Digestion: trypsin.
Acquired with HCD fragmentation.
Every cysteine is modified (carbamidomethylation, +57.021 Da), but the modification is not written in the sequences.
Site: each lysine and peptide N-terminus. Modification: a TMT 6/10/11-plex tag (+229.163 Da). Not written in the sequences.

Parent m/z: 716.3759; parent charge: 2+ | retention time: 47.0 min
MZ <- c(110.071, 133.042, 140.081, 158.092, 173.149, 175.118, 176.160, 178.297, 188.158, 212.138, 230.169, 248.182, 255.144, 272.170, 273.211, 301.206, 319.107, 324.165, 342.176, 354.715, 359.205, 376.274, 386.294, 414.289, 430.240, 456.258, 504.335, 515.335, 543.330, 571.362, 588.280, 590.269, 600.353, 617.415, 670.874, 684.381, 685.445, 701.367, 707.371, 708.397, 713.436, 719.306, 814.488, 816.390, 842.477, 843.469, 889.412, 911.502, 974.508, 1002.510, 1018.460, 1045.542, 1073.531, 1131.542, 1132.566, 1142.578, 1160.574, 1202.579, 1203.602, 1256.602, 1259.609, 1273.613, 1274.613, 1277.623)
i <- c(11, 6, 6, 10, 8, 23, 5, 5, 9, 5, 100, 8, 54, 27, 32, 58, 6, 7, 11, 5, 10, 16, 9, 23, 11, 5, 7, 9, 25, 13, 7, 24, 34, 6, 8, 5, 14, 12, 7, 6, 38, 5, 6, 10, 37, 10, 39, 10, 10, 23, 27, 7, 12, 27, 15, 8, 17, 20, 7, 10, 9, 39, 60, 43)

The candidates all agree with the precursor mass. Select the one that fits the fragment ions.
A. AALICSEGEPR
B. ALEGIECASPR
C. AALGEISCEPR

(B)

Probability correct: 99%
Fragment matches: {"175.118": "y1", "272.170": "y2", "359.205": "y3", "430.240": "y4", "590.269": "y5", "719.306": "y6", "889.412": "y8", "1018.460": "y9", "1131.542": "y10", "301.206": "b1", "414.289": "b2", "543.330": "b3", "600.353": "b4", "713.436": "b5", "842.477": "b6", "1002.510": "b7", "1160.574": "b9", "158.092": "y1-NH3", "255.144": "y2-NH3", "342.176": "y3-NH3", "273.211": "a1", "386.294": "a2", "515.335": "a3", "685.445": "a5", "814.488": "a6", "974.508": "a7", "707.371": "prec-H2O++", "319.107": "int. CAS", "133.042": "immonium C(cam)", "230.169": "cleaved tag"}
Probable second peptide in the scan: QDDIDLQK (2+), giving y1 376.274, y2 504.335, b3 588.280, y3 617.415, b4 701.367, b5 816.390